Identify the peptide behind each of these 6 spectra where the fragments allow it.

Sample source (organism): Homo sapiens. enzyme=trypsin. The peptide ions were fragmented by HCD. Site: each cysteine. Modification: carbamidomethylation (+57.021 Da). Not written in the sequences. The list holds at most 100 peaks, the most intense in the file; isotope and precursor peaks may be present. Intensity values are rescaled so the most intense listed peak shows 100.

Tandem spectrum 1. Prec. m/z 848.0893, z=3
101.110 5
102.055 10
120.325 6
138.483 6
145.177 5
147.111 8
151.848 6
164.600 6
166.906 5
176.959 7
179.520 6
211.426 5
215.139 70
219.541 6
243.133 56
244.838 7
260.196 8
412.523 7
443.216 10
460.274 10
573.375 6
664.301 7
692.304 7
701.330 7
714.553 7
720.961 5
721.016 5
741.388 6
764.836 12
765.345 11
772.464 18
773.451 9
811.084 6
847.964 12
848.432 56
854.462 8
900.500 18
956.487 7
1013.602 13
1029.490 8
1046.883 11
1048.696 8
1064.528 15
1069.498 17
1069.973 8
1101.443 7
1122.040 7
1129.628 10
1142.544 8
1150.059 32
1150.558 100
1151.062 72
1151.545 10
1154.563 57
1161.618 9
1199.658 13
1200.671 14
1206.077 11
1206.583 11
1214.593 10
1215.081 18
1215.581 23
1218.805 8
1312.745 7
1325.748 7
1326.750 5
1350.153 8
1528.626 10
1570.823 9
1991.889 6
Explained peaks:
147.111	y1
260.196	y2
460.274	y4
772.464	y7
900.500	y8
1013.602	y9
1199.658	y11
1312.745	y12
1150.059	y21++
1214.593	y22++
243.133	b2
1101.443	b10
1528.626	b14
764.836	b14++
1206.077	y22-NH3++
215.139	a2
102.055	imm. E
1150.558	y21++ iso1
1151.062	y21++ iso2
1200.671	y11 iso1
1206.583	y22-NH3++ iso1
Call: LEGDASDFHEQIADLQAQIAELK isolated at M+1
Match confidence: likely, 75%
Competing matches: LEGDASDFHEQ(+0.98)IADLQAQIAELK (long shot, 15%)
The extra dalton could be deamidation or an isotope peak.

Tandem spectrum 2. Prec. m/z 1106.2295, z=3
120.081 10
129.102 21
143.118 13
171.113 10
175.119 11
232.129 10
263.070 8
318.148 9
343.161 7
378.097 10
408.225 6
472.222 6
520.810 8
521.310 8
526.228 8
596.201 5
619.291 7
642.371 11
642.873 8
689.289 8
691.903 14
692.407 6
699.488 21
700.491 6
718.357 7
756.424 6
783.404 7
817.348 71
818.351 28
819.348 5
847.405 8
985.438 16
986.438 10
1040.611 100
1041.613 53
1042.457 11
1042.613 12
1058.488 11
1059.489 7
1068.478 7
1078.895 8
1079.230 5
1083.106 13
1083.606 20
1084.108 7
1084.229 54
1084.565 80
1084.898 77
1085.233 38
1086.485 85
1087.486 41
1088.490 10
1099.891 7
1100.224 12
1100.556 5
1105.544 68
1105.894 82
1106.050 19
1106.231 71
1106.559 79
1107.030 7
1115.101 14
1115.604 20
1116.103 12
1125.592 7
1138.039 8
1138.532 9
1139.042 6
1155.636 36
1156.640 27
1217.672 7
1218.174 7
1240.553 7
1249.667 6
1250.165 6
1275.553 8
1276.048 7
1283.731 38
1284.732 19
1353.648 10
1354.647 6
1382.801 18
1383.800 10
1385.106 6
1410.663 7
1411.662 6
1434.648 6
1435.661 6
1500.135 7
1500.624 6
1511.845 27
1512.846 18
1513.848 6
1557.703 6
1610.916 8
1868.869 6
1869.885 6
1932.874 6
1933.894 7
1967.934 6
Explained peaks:
175.119	y1
699.488	y6
1040.611	y9
520.810	y9++
1155.636	y10
1283.731	y11
642.371	y11++
1382.801	y12
691.903	y12++
1511.845	y13
756.424	y13++
1610.916	y14
526.228	b4-H2O
689.289	b5-H2O
817.348	b6-H2O
985.438	b8-H2O
1086.485	b9-H2O
1240.553	b11-H2O
1353.648	b12-H2O
1410.663	b13-H2O
1106.231	parent+++
143.118	int(GL-CO)
171.113	int(GL)
120.081	imm. F
521.310	y9++ iso1
642.873	y11++ iso1
692.407	y12++ iso1
700.491	y6 iso1
818.351	b6-H2O iso1
819.348	b6-H2O iso2
986.438	b8-H2O iso1
1041.613	y9 iso1
1042.613	y9 iso2
1087.486	b9-H2O iso1
1088.490	b9-H2O iso2
1106.559	parent+++ iso1
1156.640	y10 iso1
1284.732	y11 iso1
1354.647	b12-H2O iso1
1383.800	y12 iso1
1411.662	b13-H2O iso1
1512.846	y13 iso1
1513.848	y13 iso2
Call: Q(+0.98)REEYQPATPGLGMFVEVKDPEDKVILAR
Match confidence: likely, 80%
Competing matches: QREEYQPATPGLGMFVEVKDPEDKVILAR isolated at M+1 (long shot, 5%)
The extra dalton could be deamidation or an isotope peak.

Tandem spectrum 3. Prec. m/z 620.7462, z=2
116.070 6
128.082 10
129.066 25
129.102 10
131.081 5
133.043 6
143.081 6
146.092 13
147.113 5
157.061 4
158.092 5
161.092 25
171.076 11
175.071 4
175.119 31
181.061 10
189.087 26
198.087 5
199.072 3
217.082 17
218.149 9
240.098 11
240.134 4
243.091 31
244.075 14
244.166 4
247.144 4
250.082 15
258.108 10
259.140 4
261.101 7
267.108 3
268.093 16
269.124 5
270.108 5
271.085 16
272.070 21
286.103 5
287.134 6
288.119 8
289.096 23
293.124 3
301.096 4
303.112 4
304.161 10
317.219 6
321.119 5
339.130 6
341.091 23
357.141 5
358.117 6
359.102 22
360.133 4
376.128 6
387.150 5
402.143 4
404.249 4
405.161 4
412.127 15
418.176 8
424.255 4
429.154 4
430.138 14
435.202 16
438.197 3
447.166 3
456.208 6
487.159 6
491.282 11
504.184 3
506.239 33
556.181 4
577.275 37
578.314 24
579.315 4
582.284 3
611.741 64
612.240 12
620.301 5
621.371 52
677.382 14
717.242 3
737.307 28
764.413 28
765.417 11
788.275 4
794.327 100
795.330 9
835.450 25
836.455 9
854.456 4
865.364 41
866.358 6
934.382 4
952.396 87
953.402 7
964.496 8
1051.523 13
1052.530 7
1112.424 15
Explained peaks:
175.119	y1
304.161	y2
435.202	y3
506.239	y4
577.275	y5
737.307	y6
794.327	y7
865.364	y8
952.396	y9
1112.424	y10
289.096	b2
376.128	b3
447.166	b4
504.184	b5
158.092	y1-NH3
287.134	y2-NH3
418.176	y3-NH3
934.382	y9-H2O
271.085	b2-H2O
272.070	b2-NH3
358.117	b3-H2O
359.102	b3-NH3
429.154	b4-H2O
430.138	b4-NH3
487.159	b5-NH3
717.242	b7-H2O
788.275	b8-H2O
261.101	a2
611.741	parent-H2O++
129.066	int(AG)
143.081	int(AA)
303.112	int(CAA)
360.133	int(AGCA)
133.043	imm. C(cam)
612.240	parent-H2O++ iso1
795.330	y7 iso1
953.402	y9 iso1
Call: QCSAGCAAMER
Match confidence: near certain, 99%

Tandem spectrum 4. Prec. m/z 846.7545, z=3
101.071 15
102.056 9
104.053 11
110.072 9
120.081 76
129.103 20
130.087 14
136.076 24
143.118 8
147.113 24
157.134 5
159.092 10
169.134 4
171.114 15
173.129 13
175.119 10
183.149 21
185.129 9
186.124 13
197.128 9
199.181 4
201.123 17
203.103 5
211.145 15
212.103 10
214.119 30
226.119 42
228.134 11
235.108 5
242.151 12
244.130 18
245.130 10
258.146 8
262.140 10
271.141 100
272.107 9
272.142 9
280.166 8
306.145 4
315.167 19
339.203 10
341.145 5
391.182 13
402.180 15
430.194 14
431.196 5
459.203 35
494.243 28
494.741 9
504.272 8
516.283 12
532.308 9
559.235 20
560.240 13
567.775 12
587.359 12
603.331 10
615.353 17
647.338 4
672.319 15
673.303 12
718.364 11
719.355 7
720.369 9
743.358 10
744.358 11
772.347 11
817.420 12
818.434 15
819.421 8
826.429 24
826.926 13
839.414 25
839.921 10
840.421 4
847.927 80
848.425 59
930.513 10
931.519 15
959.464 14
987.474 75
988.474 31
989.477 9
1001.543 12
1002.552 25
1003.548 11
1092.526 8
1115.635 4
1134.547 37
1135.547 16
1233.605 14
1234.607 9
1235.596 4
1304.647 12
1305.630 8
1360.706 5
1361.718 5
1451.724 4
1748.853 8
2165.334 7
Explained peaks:
147.113	y1
532.308	y5
647.338	y6
987.474	y9
494.243	y9++
1134.547	y10
567.775	y10++
1233.605	y11
1304.647	y12
1451.724	y13
826.429	y15++
214.119	b2
271.141	b3
402.180	b4
459.203	b5
1305.630	b13
129.103	y1-H2O
130.087	y1-NH3
258.146	y2-NH3
315.167	y6-H2O++
817.420	y15-H2O++
772.347	b8-H2O
186.124	a2
143.118	int(IG-CO)
169.134	int(VP-CO)
171.114	int(IG)
173.129	int(TV-CO)
183.149	int(PI-CO)
197.128	int(VP)
201.123	int(TV)
211.145	int(PI)
212.103	int(PN)
235.108	int(SF)
242.151	int(LQ)
245.130	int(FP)
306.145	int(SFA)
341.145	int(PNE)
516.283	int(PISFA)
615.353	int(PISFAV)
101.071	imm. Q
102.056	imm. E
104.053	imm. M
120.081	imm. F
272.142	b3 iso1
494.741	y9++ iso1
826.926	y15++ iso1
988.474	y9 iso1
989.477	y9 iso2
1135.547	y10 iso1
1234.607	y11 iso1
Call: (+43.01)-GIGMGMTVPISFAVFPNEDGSLQK
Match confidence: near certain, 99%

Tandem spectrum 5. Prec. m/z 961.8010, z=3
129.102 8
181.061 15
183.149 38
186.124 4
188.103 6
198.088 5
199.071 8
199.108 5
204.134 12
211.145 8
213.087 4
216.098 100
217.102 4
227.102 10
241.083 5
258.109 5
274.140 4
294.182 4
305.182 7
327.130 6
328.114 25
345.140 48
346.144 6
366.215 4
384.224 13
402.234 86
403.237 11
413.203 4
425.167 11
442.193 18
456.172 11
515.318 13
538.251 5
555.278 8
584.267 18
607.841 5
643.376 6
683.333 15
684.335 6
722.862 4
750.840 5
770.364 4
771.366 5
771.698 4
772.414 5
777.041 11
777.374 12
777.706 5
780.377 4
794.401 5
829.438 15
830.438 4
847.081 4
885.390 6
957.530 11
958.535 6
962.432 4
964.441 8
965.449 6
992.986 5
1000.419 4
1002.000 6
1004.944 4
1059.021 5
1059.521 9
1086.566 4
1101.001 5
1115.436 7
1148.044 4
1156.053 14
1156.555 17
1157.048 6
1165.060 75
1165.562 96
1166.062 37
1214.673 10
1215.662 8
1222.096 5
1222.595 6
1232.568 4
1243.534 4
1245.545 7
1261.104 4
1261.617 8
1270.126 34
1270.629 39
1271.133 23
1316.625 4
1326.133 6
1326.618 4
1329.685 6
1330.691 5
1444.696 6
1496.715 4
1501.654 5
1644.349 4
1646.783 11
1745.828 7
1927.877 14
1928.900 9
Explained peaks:
204.134	y2
305.182	y3
402.234	y4
515.318	y5
643.376	y7
772.414	y8
829.438	y9
957.530	y10
1214.673	y12
607.841	y12++
722.862	y14++
780.377	y15++
1646.783	y16
1059.021	y20++
1165.060	y22++
1270.126	y24++
216.098	b2
345.140	b3
442.193	b4
555.278	b5
129.102	y1-H2O
186.124	y2-H2O
384.224	y4-H2O
992.986	y19-NH3++
1156.053	y22-H2O++
1261.617	y24-NH3++
1326.133	y25-NH3++
198.088	b2-H2O
199.071	b2-NH3
327.130	b3-H2O
328.114	b3-NH3
425.167	b4-NH3
538.251	b5-NH3
1232.568	b23-H2O++
188.103	a2
183.149	int(PI-CO)
199.108	int(PT)
211.145	int(PI)
213.087	int(PD)
227.102	int(EP)
258.109	int(QE)
456.172	int(PDDQ)
584.267	int(PDDQK)
683.333	int(PDDQKV)
217.102	b2 iso1
346.144	b3 iso1
403.237	y4 iso1
684.335	int(PDDQKV) iso1
830.438	y9 iso1
958.535	y10 iso1
1059.521	y20++ iso1
1156.555	y22-H2O++ iso1
1157.048	y22-H2O++ iso2
1165.562	y22++ iso1
1166.062	y22++ iso2
1270.629	y24++ iso1
1271.133	y24++ iso2
Call: SQEPIPDDQKVSDDDKEKGEGALPTGK
Match confidence: near certain, 99%

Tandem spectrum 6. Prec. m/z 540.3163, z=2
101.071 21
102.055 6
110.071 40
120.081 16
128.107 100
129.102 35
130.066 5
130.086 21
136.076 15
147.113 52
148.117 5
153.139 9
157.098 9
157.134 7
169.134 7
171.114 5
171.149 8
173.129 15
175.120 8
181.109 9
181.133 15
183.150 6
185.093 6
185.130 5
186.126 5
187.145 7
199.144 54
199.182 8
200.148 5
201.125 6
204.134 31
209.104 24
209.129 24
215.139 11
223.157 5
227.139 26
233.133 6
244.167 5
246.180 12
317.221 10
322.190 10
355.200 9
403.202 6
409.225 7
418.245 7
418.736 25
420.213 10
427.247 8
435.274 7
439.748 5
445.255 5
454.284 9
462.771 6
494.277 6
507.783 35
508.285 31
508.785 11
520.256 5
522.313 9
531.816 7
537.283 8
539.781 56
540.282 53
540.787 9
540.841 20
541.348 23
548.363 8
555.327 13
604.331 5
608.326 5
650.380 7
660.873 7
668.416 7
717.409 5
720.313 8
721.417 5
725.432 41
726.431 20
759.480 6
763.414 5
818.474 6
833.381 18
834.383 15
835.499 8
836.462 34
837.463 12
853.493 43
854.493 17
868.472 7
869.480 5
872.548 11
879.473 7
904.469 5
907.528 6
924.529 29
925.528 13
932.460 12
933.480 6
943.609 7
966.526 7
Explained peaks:
147.113	y1
204.134	y2
317.221	y3
454.284	y4
555.327	y5
668.416	y6
725.432	y7
853.493	y8
427.247	y8++
924.529	y9
462.771	y9++
227.139	b2
355.200	b3
763.414	b7
129.102	y1-H2O
130.086	y1-NH3
186.126	y2-H2O
835.499	y8-H2O
836.462	y8-NH3
418.245	y8-H2O++
418.736	y8-NH3++
209.129	b2-H2O
128.107	a1
199.144	a2
171.114	int(GL)
187.145	int(LT-CO)
215.139	int(LT)
101.071	imm. Q
110.071	imm. H
148.117	y1 iso1
200.148	a2 iso1
726.431	y7 iso1
837.463	y8-NH3 iso1
854.493	y8 iso1
925.528	y9 iso1
Call: (+42.01)-LAQGLTHLGK
Match confidence: near certain, 99%